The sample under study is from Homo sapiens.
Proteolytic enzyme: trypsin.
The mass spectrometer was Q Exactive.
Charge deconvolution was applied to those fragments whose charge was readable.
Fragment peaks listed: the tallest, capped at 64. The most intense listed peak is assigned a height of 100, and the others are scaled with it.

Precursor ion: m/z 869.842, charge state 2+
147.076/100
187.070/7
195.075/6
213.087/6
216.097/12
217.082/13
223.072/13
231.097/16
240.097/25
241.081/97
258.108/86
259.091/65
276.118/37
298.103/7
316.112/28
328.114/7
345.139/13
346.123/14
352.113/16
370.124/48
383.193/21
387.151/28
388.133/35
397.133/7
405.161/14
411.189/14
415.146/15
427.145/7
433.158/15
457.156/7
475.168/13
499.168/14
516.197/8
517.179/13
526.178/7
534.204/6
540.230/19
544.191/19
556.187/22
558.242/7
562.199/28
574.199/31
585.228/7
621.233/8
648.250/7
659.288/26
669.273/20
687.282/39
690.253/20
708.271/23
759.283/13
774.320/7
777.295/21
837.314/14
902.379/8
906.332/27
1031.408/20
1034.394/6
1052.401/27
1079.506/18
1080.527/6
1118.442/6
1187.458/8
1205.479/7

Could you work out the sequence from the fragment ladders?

A neutral mass of 1737.669 Da follows from the precursor at m/z 869.842 with charge 2+.

y-ion series, C-terminus onward, starting at 19.018 (water plus a proton):
y1 147.076: +128.058 = Q
y2 276.118: +129.042 = E
y3 405.161: +129.043 = E
y4 534.204: +129.043 = E
y5 621.233: +87.029 = S
y6 708.271: +87.038 = S
y7 837.314: +129.043 = E
y9 1052.401: +215.087 = a gap that fits N + T, or Q + S (order open)
From the final y ion to the full peptide (MH+): 686.28 = a gap of unknown composition

With a proton (1.007) as the starting point, the b ladder from the N-terminus reads:
b2 259.091: +258.084 = tentatively E + E
b3 388.133: +129.042 = E
b4 517.179: +129.046 = E
b5 574.199: +57.020 = G
b6 687.282: +113.083 = L/I
b7 774.320: +87.038 = S
b8 902.379: +128.059 = Q
b9 1031.408: +129.029 = E
b10 1118.442: +87.034 = S
b11 1205.479: +87.037 = S

Result: <gap 258.084>EEGLSQESSEEEQ, incomplete where a mass is shown. L is written for L/I.

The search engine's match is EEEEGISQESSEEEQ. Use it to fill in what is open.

258.084: EE, 258.085 by calculation
Calculated mass 1737.670 Da; observed 1737.669 Da.

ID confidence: 99%
Matched peaks: 147.076 y1+ +Q; 276.118 y2+ +E; 405.161 y3+ +E; 534.204 y4+ +E; 621.233 y5+ +S; 708.271 y6+ +S; 837.314 y7+ +E; 1052.401 y9+ +SQ; 259.091 b2+ +EE; 388.133 b3+ +E; 517.179 b4+ +E; 574.199 b5+ +G; 687.282 b6+ +I; 774.320 b7+ +S; 902.379 b8+ +Q; 1031.408 b9+ +E; 1118.442 b10+ +S; 1205.479 b11+ +S; 258.108 y2-H2O+; 387.151 y3-H2O+; 516.197 y4-H2O+; 690.253 y6-H2O+; 1034.394 y9-H2O+; 241.081 b2-H2O+; 370.124 b3-H2O+; 499.168 b4-H2O+; 556.187 b5-H2O+; 669.273 b6-H2O+; 1187.458 b11-H2O+; 231.097 a2+; 659.288 a6+; 187.070 int EG; 216.097 int SQ; 217.082 int ES; 298.103 int EEG-H2O; 316.112 int EEG; 328.114 int SEE-H2O; 345.139 int SQE; 346.123 int SEE; 433.158 int ESSE; 475.168 int SEEE